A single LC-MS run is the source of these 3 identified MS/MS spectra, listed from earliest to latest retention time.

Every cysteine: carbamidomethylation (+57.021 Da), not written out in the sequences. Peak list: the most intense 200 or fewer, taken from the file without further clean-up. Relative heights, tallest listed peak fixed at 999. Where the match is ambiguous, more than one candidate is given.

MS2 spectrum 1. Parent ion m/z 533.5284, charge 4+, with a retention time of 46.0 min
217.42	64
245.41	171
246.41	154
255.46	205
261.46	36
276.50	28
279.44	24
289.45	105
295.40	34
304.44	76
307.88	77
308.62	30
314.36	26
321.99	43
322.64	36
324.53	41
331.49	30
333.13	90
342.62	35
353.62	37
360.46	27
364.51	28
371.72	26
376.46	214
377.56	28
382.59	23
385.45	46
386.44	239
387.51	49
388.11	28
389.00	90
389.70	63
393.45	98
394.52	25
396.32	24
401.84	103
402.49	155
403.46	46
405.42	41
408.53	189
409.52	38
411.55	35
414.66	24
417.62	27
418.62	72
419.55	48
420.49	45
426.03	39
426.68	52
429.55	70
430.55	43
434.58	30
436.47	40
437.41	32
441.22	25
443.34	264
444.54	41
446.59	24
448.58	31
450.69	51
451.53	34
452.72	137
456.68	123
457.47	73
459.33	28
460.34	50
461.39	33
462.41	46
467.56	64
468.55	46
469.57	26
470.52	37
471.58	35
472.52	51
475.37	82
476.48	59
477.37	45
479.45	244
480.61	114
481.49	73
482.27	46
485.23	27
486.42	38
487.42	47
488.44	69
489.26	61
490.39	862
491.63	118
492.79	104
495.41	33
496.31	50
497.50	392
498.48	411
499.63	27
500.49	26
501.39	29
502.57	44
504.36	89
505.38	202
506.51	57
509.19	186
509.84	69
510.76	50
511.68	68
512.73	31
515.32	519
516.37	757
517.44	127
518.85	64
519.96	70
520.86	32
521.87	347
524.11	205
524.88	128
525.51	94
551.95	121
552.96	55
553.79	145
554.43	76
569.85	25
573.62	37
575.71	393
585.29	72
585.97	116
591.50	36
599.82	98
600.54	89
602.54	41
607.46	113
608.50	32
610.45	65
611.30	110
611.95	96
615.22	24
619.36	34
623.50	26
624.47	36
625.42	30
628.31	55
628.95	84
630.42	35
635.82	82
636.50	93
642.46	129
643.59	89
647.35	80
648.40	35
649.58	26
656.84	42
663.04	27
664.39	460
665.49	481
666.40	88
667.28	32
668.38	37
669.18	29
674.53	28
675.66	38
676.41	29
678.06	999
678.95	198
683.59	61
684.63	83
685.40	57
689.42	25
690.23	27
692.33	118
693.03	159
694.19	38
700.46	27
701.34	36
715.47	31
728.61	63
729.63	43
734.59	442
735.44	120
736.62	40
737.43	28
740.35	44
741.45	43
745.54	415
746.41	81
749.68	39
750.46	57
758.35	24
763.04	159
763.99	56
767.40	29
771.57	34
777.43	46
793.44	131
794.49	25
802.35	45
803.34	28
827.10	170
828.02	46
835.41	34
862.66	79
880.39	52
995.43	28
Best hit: KPVFGICMGHQVLGQAFGGK
Reliability: very high, 99%
PTMs: only the fixed ones | Elemental formula: C96H151N27O24S2 | Theoretical neutral mass: 2130.0867 Da | Error: -1.0 ppm | Intensity explained: 30% | From protein: Carbamoyl phosphate synthase arginine-specific small chain (CHLRE_06g308500v5, A8IMN5)
Ions assigned:
y4: 408.53
y5: 479.45
y6: 607.46
y7: 664.39
y12^2+: 599.82
y13^2+: 665.49
y14^2+: 745.54
y14^3+: 497.50
b4: 472.52
b6: 642.46
b7^2+: 401.84
b12^2+: 678.06
b13^2+: 734.59
b13^3+: 490.39
b14^2+: 763.04
b15^2+: 827.10
b16^3+: 575.71
y4 M+1: 409.52
y6 M+1: 608.50

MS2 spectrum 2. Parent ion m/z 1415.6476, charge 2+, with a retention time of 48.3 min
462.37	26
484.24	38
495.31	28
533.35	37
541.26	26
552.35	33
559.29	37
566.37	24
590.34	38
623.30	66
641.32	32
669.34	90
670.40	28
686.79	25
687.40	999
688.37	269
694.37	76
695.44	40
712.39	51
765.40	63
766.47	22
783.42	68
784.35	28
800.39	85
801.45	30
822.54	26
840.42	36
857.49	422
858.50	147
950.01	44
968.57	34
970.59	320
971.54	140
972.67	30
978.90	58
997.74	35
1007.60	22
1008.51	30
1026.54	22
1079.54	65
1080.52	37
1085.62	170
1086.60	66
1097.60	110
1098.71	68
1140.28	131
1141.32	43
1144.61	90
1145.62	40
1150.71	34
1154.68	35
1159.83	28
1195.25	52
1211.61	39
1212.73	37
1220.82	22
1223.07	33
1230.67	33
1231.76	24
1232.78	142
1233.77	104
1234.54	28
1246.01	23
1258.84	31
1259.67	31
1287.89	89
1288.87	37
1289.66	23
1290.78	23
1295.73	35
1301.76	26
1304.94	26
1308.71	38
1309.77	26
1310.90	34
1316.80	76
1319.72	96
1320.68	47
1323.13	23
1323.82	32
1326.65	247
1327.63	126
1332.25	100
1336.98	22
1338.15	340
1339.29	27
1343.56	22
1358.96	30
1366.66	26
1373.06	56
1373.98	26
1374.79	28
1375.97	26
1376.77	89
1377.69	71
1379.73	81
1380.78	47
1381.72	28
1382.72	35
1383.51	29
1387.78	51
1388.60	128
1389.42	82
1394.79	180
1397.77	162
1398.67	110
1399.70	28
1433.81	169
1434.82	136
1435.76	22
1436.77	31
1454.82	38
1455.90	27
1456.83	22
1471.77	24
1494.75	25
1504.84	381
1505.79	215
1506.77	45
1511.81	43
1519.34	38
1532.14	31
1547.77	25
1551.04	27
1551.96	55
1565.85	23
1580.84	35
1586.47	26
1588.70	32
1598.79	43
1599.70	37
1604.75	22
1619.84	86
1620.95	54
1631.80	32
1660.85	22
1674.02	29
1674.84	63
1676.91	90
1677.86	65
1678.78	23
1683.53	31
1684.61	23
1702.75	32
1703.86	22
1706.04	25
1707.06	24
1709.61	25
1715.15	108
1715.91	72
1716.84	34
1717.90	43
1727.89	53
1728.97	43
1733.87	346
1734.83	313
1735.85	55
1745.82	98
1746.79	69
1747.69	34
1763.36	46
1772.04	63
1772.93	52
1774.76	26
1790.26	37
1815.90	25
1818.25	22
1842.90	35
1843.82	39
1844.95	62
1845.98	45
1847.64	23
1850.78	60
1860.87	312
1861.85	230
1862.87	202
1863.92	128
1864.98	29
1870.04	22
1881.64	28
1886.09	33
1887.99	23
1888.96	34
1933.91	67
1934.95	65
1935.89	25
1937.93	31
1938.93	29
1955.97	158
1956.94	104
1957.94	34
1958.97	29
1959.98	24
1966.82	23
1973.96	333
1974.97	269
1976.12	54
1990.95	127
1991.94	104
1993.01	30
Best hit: GGAAGGAAGAAAGGAEGGDAGGSFDIGLPGAEEGK
Reliability: very high, 99%
PTMs: none | Elemental formula: C116H180N36O47 | Theoretical neutral mass: 2829.2802 Da | Error: +0.2 ppm | Intensity explained: 67% | From protein: glutamate--tRNA ligase (CHLRE_11g467547v5, A8JF35)
Ions assigned:
y4: 462.37
y5: 533.35
y6: 590.34
y7: 687.40
y8: 800.39
y9: 857.49
y10: 970.59
y11: 1085.62
y12: 1232.78
y13: 1319.72
y14: 1376.77
y15: 1433.81
y16: 1504.84
y17: 1619.84
y18: 1676.91
y19: 1733.87
y20: 1862.87
y21: 1933.91
y22: 1990.95
y31^2+: 1287.89
b10: 641.32
b11: 712.39
b13: 840.42
b15: 968.57
b16: 1097.60
b17: 1154.68
b18: 1211.61
b19: 1326.65
b20: 1397.77
b22: 1511.81
b23: 1598.79
b24: 1745.82
b25: 1860.87
b26: 1973.96
y7-H2O: 669.34
y13-H2O: 1301.76
y20-H2O: 1844.95
b8-H2O: 495.31
b9-H2O: 552.35
b10-H2O: 623.30
b11-H2O: 694.37
b12-H2O: 765.40
b13-H2O: 822.54
b16-H2O: 1079.54
b19-H2O: 1308.71
b20-H2O: 1379.73
b21-H2O: 1436.77
b23-H2O: 1580.84
b24-H2O: 1727.89
b25-H2O: 1842.90
b26-H2O: 1955.97
y7 M+1: 688.37
b11-H2O M+1: 695.44
b12-H2O M+1: 766.47
y8 M+1: 801.45
y9 M+1: 858.50
y10 M+1: 971.54
b16-H2O M+1: 1080.52
y11 M+1: 1086.60
b16 M+1: 1098.71
y12 M+1: 1233.77
b19-H2O M+1: 1309.77
y13 M+1: 1320.68
b19 M+1: 1327.63
y14 M+1: 1377.69
b20-H2O M+1: 1380.78
b20 M+1: 1398.67
y15 M+1: 1434.82
y16 M+1: 1505.79
b23 M+1: 1599.70
y17 M+1: 1620.95
y18 M+1: 1677.86
b24-H2O M+1: 1728.97
y19 M+1: 1734.83
b24 M+1: 1746.79
b25-H2O M+1: 1843.82
b25 M+1: 1861.85
y20 M+1: 1863.92
y21 M+1: 1934.95
b26-H2O M+1: 1956.94
b26 M+1: 1974.97
y22 M+1: 1991.94

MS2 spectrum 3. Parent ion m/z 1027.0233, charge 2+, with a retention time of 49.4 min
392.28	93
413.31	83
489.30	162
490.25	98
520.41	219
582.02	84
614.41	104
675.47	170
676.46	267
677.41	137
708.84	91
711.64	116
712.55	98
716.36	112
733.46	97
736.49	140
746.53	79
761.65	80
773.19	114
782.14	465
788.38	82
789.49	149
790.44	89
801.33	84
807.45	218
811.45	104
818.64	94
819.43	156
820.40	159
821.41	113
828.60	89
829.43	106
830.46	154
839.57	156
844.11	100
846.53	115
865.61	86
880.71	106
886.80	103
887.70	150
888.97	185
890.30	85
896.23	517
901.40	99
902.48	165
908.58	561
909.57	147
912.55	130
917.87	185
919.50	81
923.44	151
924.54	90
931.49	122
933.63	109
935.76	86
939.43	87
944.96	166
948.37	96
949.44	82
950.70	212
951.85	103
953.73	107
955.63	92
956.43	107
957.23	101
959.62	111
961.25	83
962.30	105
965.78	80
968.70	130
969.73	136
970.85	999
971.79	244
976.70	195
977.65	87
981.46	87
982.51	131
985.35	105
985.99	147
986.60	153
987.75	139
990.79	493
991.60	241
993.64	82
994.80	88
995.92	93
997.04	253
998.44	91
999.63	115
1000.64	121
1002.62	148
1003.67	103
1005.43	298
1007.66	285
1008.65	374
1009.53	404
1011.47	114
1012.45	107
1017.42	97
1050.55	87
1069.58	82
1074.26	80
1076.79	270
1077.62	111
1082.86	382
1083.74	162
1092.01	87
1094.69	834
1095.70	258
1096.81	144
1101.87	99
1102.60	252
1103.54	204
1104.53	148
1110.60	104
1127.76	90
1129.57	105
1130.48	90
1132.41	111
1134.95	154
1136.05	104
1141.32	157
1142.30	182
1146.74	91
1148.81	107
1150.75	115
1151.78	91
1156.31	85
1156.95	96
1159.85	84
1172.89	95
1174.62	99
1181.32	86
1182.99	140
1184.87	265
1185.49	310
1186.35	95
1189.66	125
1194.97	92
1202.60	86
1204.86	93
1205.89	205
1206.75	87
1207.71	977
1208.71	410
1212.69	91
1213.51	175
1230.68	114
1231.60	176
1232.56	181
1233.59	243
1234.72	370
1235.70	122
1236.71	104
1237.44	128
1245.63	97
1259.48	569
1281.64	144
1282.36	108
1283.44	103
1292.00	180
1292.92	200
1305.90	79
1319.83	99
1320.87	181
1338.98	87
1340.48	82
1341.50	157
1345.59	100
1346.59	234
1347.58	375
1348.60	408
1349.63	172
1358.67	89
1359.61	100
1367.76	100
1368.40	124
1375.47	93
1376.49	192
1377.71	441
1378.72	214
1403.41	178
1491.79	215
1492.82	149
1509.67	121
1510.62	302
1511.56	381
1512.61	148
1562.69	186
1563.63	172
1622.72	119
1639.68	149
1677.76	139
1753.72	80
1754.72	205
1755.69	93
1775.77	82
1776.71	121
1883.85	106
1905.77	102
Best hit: FDIDANGILSVTATDKGTSK
Reliability: very high, 99%
PTMs: none | Elemental formula: C88H145N23O33 | Theoretical neutral mass: 2052.0375 Da | Error: -2.7 ppm | Intensity explained: 22%
Ions assigned:
y4: 392.28
y5: 520.41
y7: 736.49
y8: 807.45
y9: 908.58
y10: 1007.66
y11: 1094.69
y12: 1207.71
y13: 1320.87
y14: 1377.71
y15^2+: 746.53
y16^2+: 782.14
y18^2+: 896.23
b6: 676.46
b7: 733.46
b8: 846.53
b9: 959.62
y8-H2O: 789.49
b7-NH3: 716.36
b8-NH3: 829.43
b6 M+1: 677.41
y8-H2O M+1: 790.44
y9 M+1: 909.57
y11 M+1: 1095.70
y12 M+1: 1208.71
y14 M+1: 1378.72

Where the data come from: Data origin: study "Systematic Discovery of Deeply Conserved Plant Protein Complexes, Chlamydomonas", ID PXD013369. The material is from Chlamydomonas reinhardtii. Co-fractionation mass spectrometry (CF-MS) of Chlamydomonas reinhardtii native protein extracts, used to find conserved plant protein complexes. Whole-organism extract of strain UTEX 90 was separated by size exclusion and by ion exchange chromatography. An attempted nuclear extract of the cell-wall-less strain UTEX 2337 was separated by size exclusion. Each fraction was analysed by LC-MS/MS. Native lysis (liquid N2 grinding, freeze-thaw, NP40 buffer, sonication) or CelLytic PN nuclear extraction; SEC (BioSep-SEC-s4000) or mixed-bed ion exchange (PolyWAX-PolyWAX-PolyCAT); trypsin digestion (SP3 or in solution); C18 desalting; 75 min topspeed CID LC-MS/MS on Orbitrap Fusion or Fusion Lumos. The sample: run type: fraction series; material: whole cells; fraction: 50. Digestion of the proteins employed trypsin. MS/MS fragmentation: CID. Fragments were measured at unit resolution, so match them within 0.5 m/z.